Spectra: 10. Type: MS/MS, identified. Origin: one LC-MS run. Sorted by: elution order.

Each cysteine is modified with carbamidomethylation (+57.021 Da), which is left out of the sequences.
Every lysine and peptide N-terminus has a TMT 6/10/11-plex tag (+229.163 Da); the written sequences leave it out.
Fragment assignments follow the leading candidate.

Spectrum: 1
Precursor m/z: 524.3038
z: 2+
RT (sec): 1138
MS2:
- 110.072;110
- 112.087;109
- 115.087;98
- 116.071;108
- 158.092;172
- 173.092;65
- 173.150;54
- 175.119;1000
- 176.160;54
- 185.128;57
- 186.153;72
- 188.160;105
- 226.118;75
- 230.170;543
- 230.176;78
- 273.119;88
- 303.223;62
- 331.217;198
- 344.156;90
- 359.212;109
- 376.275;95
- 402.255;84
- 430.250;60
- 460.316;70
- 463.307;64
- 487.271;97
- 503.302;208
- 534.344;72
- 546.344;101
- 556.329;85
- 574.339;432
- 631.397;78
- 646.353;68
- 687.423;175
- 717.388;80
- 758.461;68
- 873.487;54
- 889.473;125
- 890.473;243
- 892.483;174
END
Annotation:
- 175.119: y1 +R
- 646.353: y6
- 717.388: y7 +A
- 331.217: b1 +T
- 402.255: b2 +A
- 503.302: b3 +T
- 574.339: b4 +A
- 687.423: b5 +L
- 758.461: b6 +A
- 873.487: b7 +D
- 158.092: y1-NH3
- 273.119: y2-NH3
- 344.156: y3-NH3
- 556.329: b4-H2O
- 303.223: a1
- 546.344: a4
- 173.092: int(AT)
- 185.128: int(AL)
- 112.087: Imm-R-NH3
- 230.170: intact tag
Top candidate: TATALADR
How sure: 99%

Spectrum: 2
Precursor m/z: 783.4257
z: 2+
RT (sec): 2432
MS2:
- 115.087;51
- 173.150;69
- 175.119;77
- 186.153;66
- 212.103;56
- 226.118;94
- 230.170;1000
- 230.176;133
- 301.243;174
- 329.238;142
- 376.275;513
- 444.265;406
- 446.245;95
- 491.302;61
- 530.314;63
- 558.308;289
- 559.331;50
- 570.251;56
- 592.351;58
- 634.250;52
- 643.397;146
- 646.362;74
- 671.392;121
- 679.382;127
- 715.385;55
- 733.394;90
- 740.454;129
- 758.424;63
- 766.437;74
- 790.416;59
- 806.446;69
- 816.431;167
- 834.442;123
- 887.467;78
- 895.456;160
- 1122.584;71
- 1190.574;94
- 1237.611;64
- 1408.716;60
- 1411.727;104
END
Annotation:
- 376.275: y1 +K
- 491.302: y2 +D
- 592.351: y3 +T
- 679.382: y4 +S
- 895.456: y6 +SE
- 1122.584: y8 +NI
- 1237.611: y9 +D
- 329.238: b1 +V
- 444.265: b2 +D
- 558.308: b3 +N
- 671.392: b4 +I
- 758.424: b5 +S
- 887.467: b6 +E
- 1190.574: b9 +STD
- 790.416: y5-H2O
- 301.243: a1
- 530.314: a3
- 643.397: a4
- 230.170: intact tag
Top candidate: VDNISESTDK
How sure: 99%

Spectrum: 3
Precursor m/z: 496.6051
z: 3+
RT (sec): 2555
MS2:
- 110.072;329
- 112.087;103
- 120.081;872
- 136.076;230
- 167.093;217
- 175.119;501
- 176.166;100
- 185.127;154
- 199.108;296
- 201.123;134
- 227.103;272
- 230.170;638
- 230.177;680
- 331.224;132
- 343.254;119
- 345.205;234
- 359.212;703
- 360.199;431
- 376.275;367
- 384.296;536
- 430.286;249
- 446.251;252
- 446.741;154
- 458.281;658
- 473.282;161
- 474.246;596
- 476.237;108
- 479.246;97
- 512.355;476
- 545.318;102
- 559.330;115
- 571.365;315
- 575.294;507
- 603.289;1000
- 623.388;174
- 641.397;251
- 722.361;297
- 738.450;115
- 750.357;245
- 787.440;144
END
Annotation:
- 175.119: y1 +R
- 360.199: y3 +GQ
- 473.282: y4 +L
- 359.212: b1 +E
- 458.281: b2 +V
- 571.365: b3 +L
- 787.440: b5 +TD
- 430.286: a2
- 112.087: Imm-R-NH3
- 230.170: intact tag
Top candidate: EVLTDNNLGQR
How sure: 99%

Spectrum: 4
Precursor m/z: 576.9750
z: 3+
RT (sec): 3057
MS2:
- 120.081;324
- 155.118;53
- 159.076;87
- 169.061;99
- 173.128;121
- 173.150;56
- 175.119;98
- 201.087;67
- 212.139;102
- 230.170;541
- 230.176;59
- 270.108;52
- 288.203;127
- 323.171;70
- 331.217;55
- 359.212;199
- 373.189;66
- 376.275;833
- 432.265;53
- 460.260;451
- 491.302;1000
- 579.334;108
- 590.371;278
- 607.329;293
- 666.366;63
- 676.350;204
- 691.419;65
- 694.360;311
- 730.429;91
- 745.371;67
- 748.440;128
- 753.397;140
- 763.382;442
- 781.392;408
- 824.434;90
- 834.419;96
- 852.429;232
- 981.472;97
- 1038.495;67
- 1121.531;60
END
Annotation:
- 376.275: y1 +K
- 491.302: y2 +D
- 590.371: y3 +V
- 691.419: y4 +T
- 748.440: y5 +G
- 359.212: b1 +E
- 460.260: b2 +T
- 607.329: b3 +F
- 694.360: b4 +S
- 781.392: b5 +S
- 852.429: b6 +A
- 981.472: b7 +E
- 1038.495: b8 +G
- 730.429: y5-H2O
- 676.350: b4-H2O
- 763.382: b5-H2O
- 834.419: b6-H2O
- 1121.531: b9-H2O
- 331.217: a1
- 432.265: a2
- 579.334: a3
- 666.366: a4
- 753.397: a5
- 824.434: a6
- 159.076: int(SA)
- 201.087: int(AE)
- 120.081: Imm-F
- 230.170: intact tag
Top candidate: ETFSSAEGTVDK
How sure: 99%

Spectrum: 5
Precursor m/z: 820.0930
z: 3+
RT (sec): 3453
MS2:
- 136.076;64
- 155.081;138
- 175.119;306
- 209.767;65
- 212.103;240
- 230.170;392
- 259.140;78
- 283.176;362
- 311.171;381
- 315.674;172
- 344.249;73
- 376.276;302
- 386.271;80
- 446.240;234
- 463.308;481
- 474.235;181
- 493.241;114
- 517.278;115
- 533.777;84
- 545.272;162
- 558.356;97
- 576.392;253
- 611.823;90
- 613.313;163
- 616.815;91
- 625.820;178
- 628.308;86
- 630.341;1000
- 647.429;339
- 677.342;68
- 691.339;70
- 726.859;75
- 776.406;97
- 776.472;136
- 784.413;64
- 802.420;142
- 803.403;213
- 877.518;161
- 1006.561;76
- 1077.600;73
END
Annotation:
- 376.276: y1 +K
- 463.308: y2 +S
- 576.392: y3 +L
- 647.429: y4 +A
- 776.472: y5 +E
- 877.518: y6 +T
- 1006.561: y7 +E
- 1077.600: y8 +A
- 386.271: b1 +R
- 630.341: b3 +ED
- 315.674: b3++
- 784.413: b5 +PG
- 533.777: b9++
- 625.820: b11++ +PS
- 691.339: b12++ +M
- 726.859: b13++ +A
- 613.313: b3-NH3
- 616.815: b11-H2O++
- 155.081: int(PG)
- 212.103: int(GPG)
- 230.170: intact tag
Top candidate: REDPGPGAGPSMAETEALSK
How sure: 99%

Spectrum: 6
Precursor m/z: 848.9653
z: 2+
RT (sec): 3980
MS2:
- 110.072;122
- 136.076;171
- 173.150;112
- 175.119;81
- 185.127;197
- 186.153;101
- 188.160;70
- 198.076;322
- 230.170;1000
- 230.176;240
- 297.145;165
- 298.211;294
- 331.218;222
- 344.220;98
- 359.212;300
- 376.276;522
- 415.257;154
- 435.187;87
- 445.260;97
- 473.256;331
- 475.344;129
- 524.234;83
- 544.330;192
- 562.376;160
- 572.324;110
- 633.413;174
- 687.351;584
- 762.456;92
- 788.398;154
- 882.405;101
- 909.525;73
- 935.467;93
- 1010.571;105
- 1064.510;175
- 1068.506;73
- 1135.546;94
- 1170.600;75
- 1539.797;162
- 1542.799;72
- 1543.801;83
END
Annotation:
- 376.276: y1 +K
- 475.344: y2 +V
- 562.376: y3 +S
- 633.413: y4 +A
- 762.456: y5 +E
- 909.525: y6 +F
- 1010.571: y7 +T
- 359.212: b1 +E
- 473.256: b2 +N
- 572.324: b3 +V
- 687.351: b4 +D
- 788.398: b5 +T
- 935.467: b6 +F
- 1064.510: b7 +E
- 1135.546: b8 +A
- 331.218: a1
- 445.260: a2
- 544.330: a3
- 435.187: int(FEAS)
- 230.170: intact tag
Top candidate: ENVDTFEASVK
How sure: 99%

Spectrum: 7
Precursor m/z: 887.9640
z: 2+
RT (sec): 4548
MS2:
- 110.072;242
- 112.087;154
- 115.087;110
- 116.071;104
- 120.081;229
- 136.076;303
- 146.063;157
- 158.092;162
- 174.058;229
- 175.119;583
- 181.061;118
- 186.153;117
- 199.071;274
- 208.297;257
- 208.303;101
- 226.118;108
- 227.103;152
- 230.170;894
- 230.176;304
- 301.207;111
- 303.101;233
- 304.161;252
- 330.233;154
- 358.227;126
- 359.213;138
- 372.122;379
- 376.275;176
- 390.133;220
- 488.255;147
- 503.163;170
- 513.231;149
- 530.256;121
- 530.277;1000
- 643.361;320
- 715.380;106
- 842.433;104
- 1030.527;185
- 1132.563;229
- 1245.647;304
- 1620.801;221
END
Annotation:
- 175.119: y1 +R
- 304.161: y2 +E
- 530.256: y4 +PE
- 1132.563: y10
- 358.227: b1 +Q
- 530.277: b3 +GD
- 643.361: b4 +L
- 158.092: y1-NH3
- 513.231: y4-NH3
- 330.233: a1
- 112.087: Imm-R-NH3
- 120.081: Imm-F
- 230.170: intact tag
Top candidate: QGDLPVASFTPEER
How sure: 90%

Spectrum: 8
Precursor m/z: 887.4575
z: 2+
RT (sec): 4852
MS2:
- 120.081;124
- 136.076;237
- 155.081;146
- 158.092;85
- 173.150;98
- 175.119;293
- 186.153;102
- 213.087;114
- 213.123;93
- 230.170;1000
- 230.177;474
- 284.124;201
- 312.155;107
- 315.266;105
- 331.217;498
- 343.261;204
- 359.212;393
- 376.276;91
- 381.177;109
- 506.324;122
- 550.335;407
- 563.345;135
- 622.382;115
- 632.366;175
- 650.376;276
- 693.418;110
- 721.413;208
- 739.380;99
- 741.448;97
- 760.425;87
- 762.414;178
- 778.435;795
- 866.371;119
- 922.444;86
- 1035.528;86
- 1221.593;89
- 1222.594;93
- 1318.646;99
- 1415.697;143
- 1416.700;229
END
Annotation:
- 175.119: y1 +R
- 550.335: y4 +VLY
- 762.414: y6 +PD
- 922.444: y7 +C
- 1035.528: y8 +L
- 1221.593: y10 +GE
- 1318.646: y11 +P
- 1415.697: y12 +P
- 359.212: b1 +E
- 739.380: b5
- 158.092: y1-NH3
- 331.217: a1
- 284.124: int(PGE)
- 312.155: int(PDV)
- 381.177: int(PPGE)
- 136.076: Imm-Y
- 230.170: intact tag
- 1222.594: y10 M+1
- 1416.700: y12 M+1
Top candidate: EPPGELCPDVLYR
How sure: 99%

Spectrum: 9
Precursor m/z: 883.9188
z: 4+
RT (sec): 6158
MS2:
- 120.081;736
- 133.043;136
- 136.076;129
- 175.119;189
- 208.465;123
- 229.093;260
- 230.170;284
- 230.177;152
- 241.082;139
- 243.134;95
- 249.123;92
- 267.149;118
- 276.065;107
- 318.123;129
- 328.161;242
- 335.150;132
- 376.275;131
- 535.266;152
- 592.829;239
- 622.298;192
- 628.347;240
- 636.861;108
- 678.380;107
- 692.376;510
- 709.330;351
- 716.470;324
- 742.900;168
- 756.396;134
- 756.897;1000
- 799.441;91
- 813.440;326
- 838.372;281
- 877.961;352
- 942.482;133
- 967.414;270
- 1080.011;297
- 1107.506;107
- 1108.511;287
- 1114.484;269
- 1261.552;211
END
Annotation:
- 175.119: y1 +R
- 335.150: y2 +C
- 535.266: y4 +SL
- 622.298: y5 +S
- 709.330: y6 +S
- 838.372: y7 +E
- 967.414: y8 +E
- 1114.484: y9 +F
- 1261.552: y10 +F
- 716.470: b2 +EK
- 592.829: b6++
- 628.347: b7++ +A
- 692.376: b8++ +Q
- 756.897: b9++ +E
- 813.440: b10++ +L
- 877.961: b11++ +E
- 942.482: b12++ +E
- 1080.011: b14++ +CD
- 318.123: y2-NH3
- 243.134: int(EL)
- 276.065: int(CD)
- 120.081: Imm-F
- 133.043: Imm-C(cam)
- 230.170: intact tag
Top candidate: EKPPCNAQELEECDIFFEESSSLCR
How sure: 99%

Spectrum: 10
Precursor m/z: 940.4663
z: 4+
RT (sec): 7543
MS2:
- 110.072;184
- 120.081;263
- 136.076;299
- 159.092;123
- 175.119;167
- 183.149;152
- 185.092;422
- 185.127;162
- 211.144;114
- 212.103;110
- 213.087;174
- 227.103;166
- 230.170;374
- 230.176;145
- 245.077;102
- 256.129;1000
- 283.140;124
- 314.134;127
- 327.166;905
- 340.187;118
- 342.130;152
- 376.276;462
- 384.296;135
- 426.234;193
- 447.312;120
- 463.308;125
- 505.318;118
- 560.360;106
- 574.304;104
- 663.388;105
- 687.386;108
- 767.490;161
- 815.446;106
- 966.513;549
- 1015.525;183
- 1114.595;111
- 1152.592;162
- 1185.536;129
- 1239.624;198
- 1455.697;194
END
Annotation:
- 376.276: y1 +K
- 447.312: y2 +A
- 663.388: y4 +SE
- 574.304: b3 +QES
- 687.386: b4 +L
- 815.446: b5 +Q
- 1015.525: b7 +AE
- 1114.595: b8 +V
- 159.092: Imm-W
- 230.170: intact tag
Top candidate: QESLQAEVIPDPMEGEQTWPTEEELSEAK
How sure: 90%

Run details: Source species: Homo sapiens. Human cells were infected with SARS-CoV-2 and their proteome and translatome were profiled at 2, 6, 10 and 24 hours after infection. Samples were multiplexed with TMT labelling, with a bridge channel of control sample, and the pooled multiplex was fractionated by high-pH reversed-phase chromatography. Digest: trypsin. Instrument = Q Exactive HF; fragmentation = HCD.